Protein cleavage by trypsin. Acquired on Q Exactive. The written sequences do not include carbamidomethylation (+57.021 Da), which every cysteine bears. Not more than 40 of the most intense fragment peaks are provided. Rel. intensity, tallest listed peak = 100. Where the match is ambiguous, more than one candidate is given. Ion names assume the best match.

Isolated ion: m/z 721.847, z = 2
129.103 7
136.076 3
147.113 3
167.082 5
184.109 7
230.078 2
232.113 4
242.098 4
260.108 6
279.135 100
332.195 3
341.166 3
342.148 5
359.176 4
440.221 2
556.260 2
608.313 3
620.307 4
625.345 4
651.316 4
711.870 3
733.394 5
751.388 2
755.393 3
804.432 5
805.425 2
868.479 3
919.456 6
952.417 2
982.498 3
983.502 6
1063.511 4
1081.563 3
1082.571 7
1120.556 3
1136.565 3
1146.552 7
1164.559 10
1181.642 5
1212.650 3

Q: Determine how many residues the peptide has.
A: The peptide is 13 residues long.

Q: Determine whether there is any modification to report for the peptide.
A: No modifications to list.

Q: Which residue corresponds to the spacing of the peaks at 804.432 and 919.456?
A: Taking the difference yields 115.024, in agreement with aspartate (D), residue mass 115.027.

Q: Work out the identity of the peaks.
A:
imm Y	136.076
y2	279.135
b4-NH3	440.221
b5	620.307
b6	733.394
b7	804.432
b8	919.456
b10	1063.511
a11	1136.565
b11-H2O	1146.552
b11	1164.559

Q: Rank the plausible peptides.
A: KAEQYLADSGTPY
Conf.: firm, 99%

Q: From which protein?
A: Uncharacterized protein At5g02240 (At5g02240, Q94EG6), residues 157 to 169 (shared; other genes: 4).

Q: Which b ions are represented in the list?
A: b5, b6, b7, b8, b10 and b11.